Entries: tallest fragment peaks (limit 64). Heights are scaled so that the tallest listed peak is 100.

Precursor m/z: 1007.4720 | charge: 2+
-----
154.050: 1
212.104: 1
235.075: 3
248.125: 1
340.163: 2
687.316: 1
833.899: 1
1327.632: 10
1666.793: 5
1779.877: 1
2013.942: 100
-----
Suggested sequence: SM(ox)LPNQPSGYRVAGYETQ
Assignment confidence: 60%
Neutral mass: 2012.929 Da
Interpreted peaks:
m/z 235.075: b2
m/z 248.125: y2
m/z 687.316: b6
m/z 833.899: y15^2
m/z 1327.632: y12
m/z 1666.793: y15
m/z 1779.877: y16
m/z 2013.942: prec

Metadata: Origin (species): Homo sapiens. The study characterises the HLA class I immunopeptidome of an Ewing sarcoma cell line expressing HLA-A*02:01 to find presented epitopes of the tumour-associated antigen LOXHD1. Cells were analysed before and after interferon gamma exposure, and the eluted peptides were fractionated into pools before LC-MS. The sample: run type: fraction series; strain: SK-N-MC expressing HLA-A*02:01; material: cells; health: Ewing sarcoma; treatment: untreated; extract: HLA class I peptides (bb7.2 immunoprecipitation); fraction: 8. Proteolytic digestion was not part of the sample preparation. The spectra were recorded on Orbitrap Fusion.